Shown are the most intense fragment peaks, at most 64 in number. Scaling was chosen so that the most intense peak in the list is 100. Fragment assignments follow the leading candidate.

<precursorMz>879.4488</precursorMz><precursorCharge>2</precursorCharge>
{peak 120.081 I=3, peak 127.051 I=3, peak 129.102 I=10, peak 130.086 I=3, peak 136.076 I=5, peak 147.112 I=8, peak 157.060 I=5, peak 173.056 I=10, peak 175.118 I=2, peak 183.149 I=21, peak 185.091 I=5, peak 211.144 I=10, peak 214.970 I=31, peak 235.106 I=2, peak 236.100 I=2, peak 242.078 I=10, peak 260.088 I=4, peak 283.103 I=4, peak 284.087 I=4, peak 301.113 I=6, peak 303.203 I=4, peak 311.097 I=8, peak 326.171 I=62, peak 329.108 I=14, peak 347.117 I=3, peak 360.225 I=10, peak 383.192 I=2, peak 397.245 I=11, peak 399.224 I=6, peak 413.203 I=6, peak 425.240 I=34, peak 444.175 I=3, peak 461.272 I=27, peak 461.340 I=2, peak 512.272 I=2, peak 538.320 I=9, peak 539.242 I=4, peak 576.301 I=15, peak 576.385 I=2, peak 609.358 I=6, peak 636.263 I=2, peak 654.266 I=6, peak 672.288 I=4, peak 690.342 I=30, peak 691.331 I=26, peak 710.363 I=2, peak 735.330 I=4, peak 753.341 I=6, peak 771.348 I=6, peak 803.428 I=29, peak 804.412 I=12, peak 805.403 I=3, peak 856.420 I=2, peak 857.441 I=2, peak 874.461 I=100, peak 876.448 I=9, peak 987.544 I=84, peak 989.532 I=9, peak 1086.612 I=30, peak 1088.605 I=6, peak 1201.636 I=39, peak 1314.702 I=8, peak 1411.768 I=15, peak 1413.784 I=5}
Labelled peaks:
- 147.112: y1
- 303.203: y3
- 360.225: y4
- 461.272: y5
- 576.301: y6
- 690.342: y7
- 803.428: y8
- 874.461: y9
- 987.544: y10
- 1086.612: y11
- 1201.636: y12
- 1411.768: y14
- 173.056: b2
- 260.088: b3
- 347.117: b4
- 444.175: b5
- 672.288: b7
- 771.348: b8
- 129.102: y1-H2O
- 130.086: y1-NH3
- 857.441: y9-NH3
- 242.078: b3-H2O
- 329.108: b4-H2O
- 539.242: b6-H2O
- 654.266: b7-H2O
- 753.341: b8-H2O
- 183.149: internal PL-CO
- 185.091: internal SP
- 211.144: internal PL
- 326.171: internal PLD
- 399.224: internal DVIA
- 413.203: internal SPLD
- 425.240: internal PLDV
- 538.320: internal PLDVI
- 609.358: internal PLDVIA
Peptide matches:
#1 GDSSPLDVIAINDTGGVK: 99%
Molecular formula: C74H124N20O29 | Theoretical neutral mass: 1756.8843 Da | Precursor error: -0.7 ppm | Share of listed intensity explained: 77% | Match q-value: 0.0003 | Observed mass: 1756.883 Da

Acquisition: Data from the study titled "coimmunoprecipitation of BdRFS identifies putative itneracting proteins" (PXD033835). The sample is from Brachypodium distachyon. Conditions of this sample: material: leaf; health: healthy; extract: co-immunoprecipitation eluate, in-gel trypsin digest. Peptides were generated by digestion with trypsin. Acquisition was done on Q Exactive HF. Peaks come from MaxQuant's processed lists, in which most multiply charged fragments are given as 1+.